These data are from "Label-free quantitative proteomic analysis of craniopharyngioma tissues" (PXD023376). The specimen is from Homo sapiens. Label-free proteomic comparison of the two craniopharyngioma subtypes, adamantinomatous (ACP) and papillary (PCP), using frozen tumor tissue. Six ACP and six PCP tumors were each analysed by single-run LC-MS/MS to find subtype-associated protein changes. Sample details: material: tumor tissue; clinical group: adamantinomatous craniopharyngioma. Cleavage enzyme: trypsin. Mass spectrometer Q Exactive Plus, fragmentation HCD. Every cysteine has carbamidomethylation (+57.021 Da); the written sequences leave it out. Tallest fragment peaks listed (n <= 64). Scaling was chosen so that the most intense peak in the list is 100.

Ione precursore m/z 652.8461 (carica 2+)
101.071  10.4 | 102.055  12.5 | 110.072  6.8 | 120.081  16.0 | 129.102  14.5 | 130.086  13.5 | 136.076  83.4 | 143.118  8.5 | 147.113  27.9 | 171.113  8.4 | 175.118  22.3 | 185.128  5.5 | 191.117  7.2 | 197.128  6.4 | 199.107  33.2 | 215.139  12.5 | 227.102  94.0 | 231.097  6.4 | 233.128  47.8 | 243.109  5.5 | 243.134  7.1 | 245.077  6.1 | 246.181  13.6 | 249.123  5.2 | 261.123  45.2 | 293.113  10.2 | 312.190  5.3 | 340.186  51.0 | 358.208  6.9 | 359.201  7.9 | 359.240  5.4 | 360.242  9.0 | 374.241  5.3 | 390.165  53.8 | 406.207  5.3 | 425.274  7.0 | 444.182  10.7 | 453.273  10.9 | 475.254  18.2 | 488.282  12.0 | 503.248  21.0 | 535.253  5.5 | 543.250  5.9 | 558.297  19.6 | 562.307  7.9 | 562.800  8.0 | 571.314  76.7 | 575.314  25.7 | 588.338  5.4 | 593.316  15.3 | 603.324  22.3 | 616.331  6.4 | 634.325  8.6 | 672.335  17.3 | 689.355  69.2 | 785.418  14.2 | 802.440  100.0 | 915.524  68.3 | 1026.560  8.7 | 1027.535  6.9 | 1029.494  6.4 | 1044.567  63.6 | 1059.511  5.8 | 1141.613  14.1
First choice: YPEIINSNQVK (confidence 0.99)
Modified residues: none
Calculated mass: 1303.6772 Da
Mass error: +0.3 ppm
Explained intensity: 82%
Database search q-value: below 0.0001
Residues the ladder does not order: none
Explained peaks: 147.113 y1, 246.181 y2, 374.241 y3, 488.282 y4, 575.314 y5, 689.355 y6, 802.440 y7, 915.524 y8, 1044.567 y9, 1141.613 y10, 571.314 y10^2, 261.123 b2, 390.165 b3, 503.248 b4, 616.331 b5, 1059.511 b9, 129.102 y1-H2O, 130.086 y1-NH3, 672.335 y6-NH3, 785.418 y7-NH3, 1026.560 y9-H2O, 1027.535 y9-NH3, 562.307 y10-H2O^2, 562.800 y10-NH3^2, 243.109 b2-H2O, 233.128 a2, 475.254 a4, 588.338 a5, 199.107 internal PE-CO, 215.139 internal EI-CO, 227.102 internal PE, 243.134 internal EI, 340.186 internal PEI, 444.182 internal NSNQ, 453.273 internal PEII, 101.071 imm Q, 102.055 imm E, 136.076 imm Y